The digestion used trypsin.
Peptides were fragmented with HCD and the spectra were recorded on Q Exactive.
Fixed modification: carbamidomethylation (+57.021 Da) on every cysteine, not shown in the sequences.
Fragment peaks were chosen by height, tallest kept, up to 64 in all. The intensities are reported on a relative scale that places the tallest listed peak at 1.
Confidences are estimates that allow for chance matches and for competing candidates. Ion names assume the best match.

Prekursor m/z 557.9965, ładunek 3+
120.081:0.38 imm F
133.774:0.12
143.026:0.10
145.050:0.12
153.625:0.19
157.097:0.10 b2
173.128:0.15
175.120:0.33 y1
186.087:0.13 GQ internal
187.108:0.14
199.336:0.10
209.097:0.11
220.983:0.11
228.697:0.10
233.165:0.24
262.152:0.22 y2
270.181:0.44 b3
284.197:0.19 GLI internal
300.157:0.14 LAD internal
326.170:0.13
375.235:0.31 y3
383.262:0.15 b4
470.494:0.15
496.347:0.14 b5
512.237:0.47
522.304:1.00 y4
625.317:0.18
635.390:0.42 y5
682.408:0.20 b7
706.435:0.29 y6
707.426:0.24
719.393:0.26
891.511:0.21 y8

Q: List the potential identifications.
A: VGLILADVGQALFLSR - confident

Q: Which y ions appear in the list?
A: y1, y2, y3, y4, y5, y6 and y8.

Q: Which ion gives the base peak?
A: Ion: y4. m/z: 522.304. Corresponds to the last 4 residues (FLSR), charge 1+.

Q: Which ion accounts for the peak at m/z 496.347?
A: m/z 496.347 is due to b5, that is, the first 5 residues (VGLIL), charge 1+.

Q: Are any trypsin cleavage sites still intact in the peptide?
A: Zero missed sites.